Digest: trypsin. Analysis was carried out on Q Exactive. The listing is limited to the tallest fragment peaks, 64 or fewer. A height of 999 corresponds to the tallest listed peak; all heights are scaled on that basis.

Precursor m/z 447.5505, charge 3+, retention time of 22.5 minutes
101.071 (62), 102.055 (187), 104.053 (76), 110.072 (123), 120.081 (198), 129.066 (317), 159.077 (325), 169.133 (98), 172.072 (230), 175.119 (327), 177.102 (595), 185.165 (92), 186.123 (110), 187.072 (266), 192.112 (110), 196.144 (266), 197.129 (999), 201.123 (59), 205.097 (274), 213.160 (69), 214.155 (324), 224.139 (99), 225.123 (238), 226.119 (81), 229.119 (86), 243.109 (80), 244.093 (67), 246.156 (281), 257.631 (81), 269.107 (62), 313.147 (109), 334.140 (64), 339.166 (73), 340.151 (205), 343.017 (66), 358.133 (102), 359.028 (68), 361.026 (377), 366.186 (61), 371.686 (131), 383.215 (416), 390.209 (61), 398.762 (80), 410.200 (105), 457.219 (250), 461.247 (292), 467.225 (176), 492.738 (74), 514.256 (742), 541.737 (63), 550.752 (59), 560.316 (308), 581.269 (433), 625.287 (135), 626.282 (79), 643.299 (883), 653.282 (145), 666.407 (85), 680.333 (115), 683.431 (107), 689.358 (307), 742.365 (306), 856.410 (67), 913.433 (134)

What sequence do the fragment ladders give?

The precursor has m/z 447.5505 and charge 3+, which gives a neutral mass of 1339.630 Da.

We read the y series from the C-terminus, starting from water plus a proton (19.018):
y1 175.119: +156.101 = R
y2 246.156: +71.037 = A
y3 383.215: +137.059 = H
y4 514.256: +131.041 = M
y5 643.299: +129.043 = E
y6 742.365: +99.066 = V
y7 856.410: +114.045 = N
y8 913.433: +57.023 = G
What is left from the last y ion to MH+: 427.20 = a gap, left open

These steps get as far as <427.20>GNVEMHAR, leaving the gaps open.

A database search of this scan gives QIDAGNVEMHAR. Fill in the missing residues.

Gap 427.20 -> QIDA (427.207)
Total: 1339.630 Da calculated, 1339.630 Da from the precursor.

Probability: 0.99
Fragment assignments: a1 = 101.071 | immonium E = 102.055 | immonium M = 104.053 | immonium H = 110.072 | internal-AG = 129.066 | internal-DA-CO = 159.077 | internal-GN = 172.072 | y1 = 175.119 | internal-DA = 187.072 | y3++ = 192.112 | internal-ID-CO = 201.123 | a2 = 214.155 | b2-H2O = 224.139 | b2-NH3 = 225.123 | internal-ID = 229.119 | internal-AGN = 243.109 | internal-DAG = 244.093 | y2 = 246.156 | y4++ = 257.631 | internal-MH = 269.107 | y5-H2O++ = 313.147 | b3-H2O = 339.166 | b3-NH3 = 340.151 | internal-DAGN = 358.133 | y3-NH3 = 366.186 | y6++ = 371.686 | y3 = 383.215 | b4-H2O = 410.200 | y8++ = 457.219 | b5-H2O = 467.225 | y9++ = 492.738 | y4 = 514.256 | y10-NH3++ = 541.737 | b6-H2O = 581.269 | y5-H2O = 625.287 | y5 = 643.299 | b7-H2O = 680.333 | y6 = 742.365 | y7 = 856.410 | y8 = 913.433